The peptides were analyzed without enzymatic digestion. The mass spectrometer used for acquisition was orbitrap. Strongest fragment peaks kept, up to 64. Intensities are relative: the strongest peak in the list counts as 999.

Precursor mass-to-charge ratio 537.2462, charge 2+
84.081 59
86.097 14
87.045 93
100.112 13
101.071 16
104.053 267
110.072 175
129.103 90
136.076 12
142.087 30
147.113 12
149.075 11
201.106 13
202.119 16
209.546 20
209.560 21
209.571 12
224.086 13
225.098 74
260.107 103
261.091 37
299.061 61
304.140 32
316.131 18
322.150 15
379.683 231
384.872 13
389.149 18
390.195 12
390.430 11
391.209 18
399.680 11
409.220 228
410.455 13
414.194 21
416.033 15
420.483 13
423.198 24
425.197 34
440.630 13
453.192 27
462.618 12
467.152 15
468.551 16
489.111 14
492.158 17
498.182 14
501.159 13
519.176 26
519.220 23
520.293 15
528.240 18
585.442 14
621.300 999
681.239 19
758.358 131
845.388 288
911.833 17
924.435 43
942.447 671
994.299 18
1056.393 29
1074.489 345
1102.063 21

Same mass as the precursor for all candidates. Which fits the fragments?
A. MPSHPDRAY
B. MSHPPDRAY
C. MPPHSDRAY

A

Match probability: 99%
Fragment ions: [(104.053, "immonium M"), (110.072, "immonium H"), (136.076, "immonium Y"), (201.106, "a2+"), (225.098, "internal SH"), (304.140, "internal PSH-H2O"), (316.131, "b3+"), (322.150, "internal PSH"), (379.683, "y6++"), (391.209, "y3-H2O+"), (409.220, "y3+"), (414.194, "y7-H2O++"), (423.198, "y7++"), (425.197, "a4+"), (453.192, "b4+"), (528.240, "precursor-H2O++"), (621.300, "y5+"), (758.358, "y6+"), (845.388, "y7+"), (924.435, "y8-H2O+"), (942.447, "y8+")]